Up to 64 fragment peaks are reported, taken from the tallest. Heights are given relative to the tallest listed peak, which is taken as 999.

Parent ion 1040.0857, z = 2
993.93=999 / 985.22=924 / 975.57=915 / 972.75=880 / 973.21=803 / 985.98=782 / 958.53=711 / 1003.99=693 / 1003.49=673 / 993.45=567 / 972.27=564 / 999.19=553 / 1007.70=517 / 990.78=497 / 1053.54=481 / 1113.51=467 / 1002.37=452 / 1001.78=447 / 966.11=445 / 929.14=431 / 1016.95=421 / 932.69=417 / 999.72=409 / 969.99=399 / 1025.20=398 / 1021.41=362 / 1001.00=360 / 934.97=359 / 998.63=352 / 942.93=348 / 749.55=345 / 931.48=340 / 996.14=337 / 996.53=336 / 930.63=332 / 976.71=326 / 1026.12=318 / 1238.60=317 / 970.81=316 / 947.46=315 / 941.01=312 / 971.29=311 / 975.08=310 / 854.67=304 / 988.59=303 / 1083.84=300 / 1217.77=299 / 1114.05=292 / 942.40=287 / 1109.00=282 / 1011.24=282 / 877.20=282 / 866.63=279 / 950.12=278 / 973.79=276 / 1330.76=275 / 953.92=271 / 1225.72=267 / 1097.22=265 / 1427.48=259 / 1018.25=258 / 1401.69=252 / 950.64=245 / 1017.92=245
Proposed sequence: (tmtpro)-GTIYDYEAIALNK(tmtpro) 90%
Calculated mass: 2078.1545 Da
Precursor mass error: +1.1 ppm
Explained intensity: 5%
Bond coverage: 4 of 12
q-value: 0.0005
Measured neutral mass: 2078.157 Da
Ions assigned: y4 = 749.55 | b8 = 1217.77 | y8 = 1225.72 | b9 = 1330.76 | b10 = 1401.69

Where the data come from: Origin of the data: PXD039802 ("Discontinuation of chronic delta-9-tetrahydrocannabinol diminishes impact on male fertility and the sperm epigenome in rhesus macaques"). Species sampled: Macaca mulatta. Conditions of this sample: run type: fraction series; material: seminal fluid; mixed conditions: pre-THC, moderate THC, heavy THC and post-discontinuation samples plus pooled reference. Proteins were subjected to digestion with trypsin. The experiment used Orbitrap Fusion as its mass spectrometer. Low-resolution MS/MS; allow 0.5 m/z on fragment masses.